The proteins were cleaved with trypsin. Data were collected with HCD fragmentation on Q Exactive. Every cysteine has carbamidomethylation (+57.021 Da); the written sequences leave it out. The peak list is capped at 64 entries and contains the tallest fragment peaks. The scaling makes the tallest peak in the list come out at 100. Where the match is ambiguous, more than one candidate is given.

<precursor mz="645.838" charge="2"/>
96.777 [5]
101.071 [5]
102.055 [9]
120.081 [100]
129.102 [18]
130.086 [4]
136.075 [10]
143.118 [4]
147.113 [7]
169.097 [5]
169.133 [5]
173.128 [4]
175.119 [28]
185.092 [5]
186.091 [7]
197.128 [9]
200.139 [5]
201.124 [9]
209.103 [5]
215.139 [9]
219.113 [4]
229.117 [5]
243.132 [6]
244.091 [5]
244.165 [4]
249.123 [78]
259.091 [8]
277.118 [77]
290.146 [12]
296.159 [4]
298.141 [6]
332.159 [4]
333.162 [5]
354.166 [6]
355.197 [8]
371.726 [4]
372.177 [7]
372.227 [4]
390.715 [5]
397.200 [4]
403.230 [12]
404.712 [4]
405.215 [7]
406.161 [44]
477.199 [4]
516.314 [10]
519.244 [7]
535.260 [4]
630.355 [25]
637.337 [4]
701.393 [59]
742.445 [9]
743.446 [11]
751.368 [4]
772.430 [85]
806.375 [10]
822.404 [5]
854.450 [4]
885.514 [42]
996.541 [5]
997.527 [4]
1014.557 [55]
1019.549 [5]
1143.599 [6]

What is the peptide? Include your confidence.
FEELAANLIDR
Probability correct: 99%

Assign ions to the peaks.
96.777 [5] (unassigned)
101.071 [5] (unassigned)
102.055 [9] (immonium E)
120.081 [100] (immonium F)
129.102 [18] (unassigned)
130.086 [4] (unassigned)
136.075 [10] (unassigned)
143.118 [4] (unassigned)
147.113 [7] (unassigned)
169.097 [5] (unassigned)
169.133 [5] (unassigned)
173.128 [4] (unassigned)
175.119 [28] (y1)
185.092 [5] (unassigned)
186.091 [7] (unassigned)
197.128 [9] (unassigned)
200.139 [5] (unassigned)
201.124 [9] (internal ID-CO)
209.103 [5] (unassigned)
215.139 [9] (internal EL-CO)
219.113 [4] (unassigned)
229.117 [5] (internal ID)
243.132 [6] (internal EL)
244.091 [5] (unassigned)
244.165 [4] (unassigned)
249.123 [78] (a2)
259.091 [8] (internal EE)
277.118 [77] (b2)
290.146 [12] (y2)
296.159 [4] (unassigned)
298.141 [6] (unassigned)
332.159 [4] (unassigned)
333.162 [5] (unassigned)
354.166 [6] (internal EEL-H2O)
355.197 [8] (unassigned)
371.726 [4] (unassigned)
372.177 [7] (internal EEL)
372.227 [4] (unassigned)
390.715 [5] (unassigned)
397.200 [4] (unassigned)
403.230 [12] (y3)
404.712 [4] (unassigned)
405.215 [7] (unassigned)
406.161 [44] (b3)
477.199 [4] (unassigned)
516.314 [10] (y4)
519.244 [7] (b4)
535.260 [4] (unassigned)
630.355 [25] (y5)
637.337 [4] (unassigned)
701.393 [59] (y6)
742.445 [9] (unassigned)
743.446 [11] (unassigned)
751.368 [4] (unassigned)
772.430 [85] (y7)
806.375 [10] (unassigned)
822.404 [5] (unassigned)
854.450 [4] (unassigned)
885.514 [42] (y8)
996.541 [5] (y9-H2O)
997.527 [4] (y9-NH3)
1014.557 [55] (y9)
1019.549 [5] (unassigned)
1143.599 [6] (y10)

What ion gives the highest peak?
The m/z 120.081 peak is immonium F, meaning the immonium ion of phenylalanine.

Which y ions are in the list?
y1, y2, y3, y4, y5, y6, y7, y8, y9 and y10.